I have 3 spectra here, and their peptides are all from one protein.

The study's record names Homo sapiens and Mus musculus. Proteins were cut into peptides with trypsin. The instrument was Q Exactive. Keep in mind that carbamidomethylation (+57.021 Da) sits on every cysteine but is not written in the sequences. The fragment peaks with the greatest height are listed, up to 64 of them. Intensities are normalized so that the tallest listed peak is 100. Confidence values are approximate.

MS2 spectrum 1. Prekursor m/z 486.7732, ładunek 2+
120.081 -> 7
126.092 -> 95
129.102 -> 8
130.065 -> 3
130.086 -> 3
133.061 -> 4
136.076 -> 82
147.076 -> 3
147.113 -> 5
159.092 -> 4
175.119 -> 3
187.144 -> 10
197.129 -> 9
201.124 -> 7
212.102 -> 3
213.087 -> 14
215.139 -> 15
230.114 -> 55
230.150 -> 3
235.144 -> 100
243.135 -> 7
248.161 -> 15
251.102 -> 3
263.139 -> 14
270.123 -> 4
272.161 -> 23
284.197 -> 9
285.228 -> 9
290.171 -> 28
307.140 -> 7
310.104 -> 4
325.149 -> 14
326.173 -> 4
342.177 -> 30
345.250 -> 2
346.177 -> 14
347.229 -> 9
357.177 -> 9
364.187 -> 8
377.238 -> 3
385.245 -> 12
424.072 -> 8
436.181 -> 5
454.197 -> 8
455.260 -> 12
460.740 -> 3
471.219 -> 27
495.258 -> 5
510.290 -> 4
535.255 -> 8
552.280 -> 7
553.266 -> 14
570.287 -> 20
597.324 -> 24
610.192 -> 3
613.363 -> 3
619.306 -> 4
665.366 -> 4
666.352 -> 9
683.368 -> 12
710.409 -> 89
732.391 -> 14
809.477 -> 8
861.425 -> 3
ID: YVLSYVTK (0.99)
Marked peaks: 147.11 = y1; 248.16 = y2; 347.23 = y3; 510.29 = y4; 597.32 = y5; 710.41 = y6; 809.48 = y7; 263.14 = b2; 129.10 = y1-H2O; 130.09 = y1-NH3; 230.15 = y2-H2O; 235.14 = a2; 346.18 = int(LSY-H2O); 364.19 = int(LSY); 136.08 = imm Y

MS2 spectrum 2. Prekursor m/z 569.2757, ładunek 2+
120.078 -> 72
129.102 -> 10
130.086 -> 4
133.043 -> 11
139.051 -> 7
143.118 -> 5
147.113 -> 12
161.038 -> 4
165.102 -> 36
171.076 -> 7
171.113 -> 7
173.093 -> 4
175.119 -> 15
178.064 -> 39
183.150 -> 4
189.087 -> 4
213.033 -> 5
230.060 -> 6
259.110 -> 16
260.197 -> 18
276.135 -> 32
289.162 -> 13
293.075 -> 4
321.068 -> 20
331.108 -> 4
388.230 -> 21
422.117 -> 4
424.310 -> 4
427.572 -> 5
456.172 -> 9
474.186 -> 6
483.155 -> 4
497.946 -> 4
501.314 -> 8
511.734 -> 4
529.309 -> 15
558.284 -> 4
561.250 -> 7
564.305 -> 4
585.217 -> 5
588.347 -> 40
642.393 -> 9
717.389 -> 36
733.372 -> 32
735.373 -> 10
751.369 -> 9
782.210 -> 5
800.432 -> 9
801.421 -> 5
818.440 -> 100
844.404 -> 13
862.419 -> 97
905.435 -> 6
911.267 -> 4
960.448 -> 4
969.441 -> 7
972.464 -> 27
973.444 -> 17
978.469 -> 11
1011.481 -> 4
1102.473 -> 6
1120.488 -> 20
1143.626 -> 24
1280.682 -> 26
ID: FQESQEEIK (0.95)
Marked peaks: 147.11 = y1; 260.20 = y2; 733.37 = y6; 862.42 = y7; 276.14 = b2; 129.10 = y1-H2O; 130.09 = y1-NH3; 844.40 = y7-H2O; 972.46 = y8-H2O; 259.11 = b2-NH3; 474.19 = int(ESQE)
Apparently also in the isolation window: CCTESLVNR [z=2] - 175.12 = y1; 289.16 = y2; 321.07 = b2; 388.23 = y3; 422.12 = b3; 501.31 = y4; 588.35 = y5; 717.39 = y6; 818.44 = y7; 978.47 = y8

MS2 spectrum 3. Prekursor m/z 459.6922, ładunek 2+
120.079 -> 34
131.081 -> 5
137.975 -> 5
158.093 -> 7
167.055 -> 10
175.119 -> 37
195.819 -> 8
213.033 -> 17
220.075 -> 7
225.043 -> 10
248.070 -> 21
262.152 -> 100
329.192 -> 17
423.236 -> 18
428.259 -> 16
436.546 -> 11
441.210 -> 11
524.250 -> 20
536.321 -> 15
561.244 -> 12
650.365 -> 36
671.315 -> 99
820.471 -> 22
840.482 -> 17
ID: SCFFDSR (0.95)
Marked peaks: 175.12 = y1; 262.15 = y2; 524.25 = y4; 671.32 = y5; 248.07 = b2; 158.09 = y1-NH3; 220.08 = a2; 120.08 = imm F

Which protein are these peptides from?
Centromere-associated protein E (CENPE, Q02224, Homo sapiens).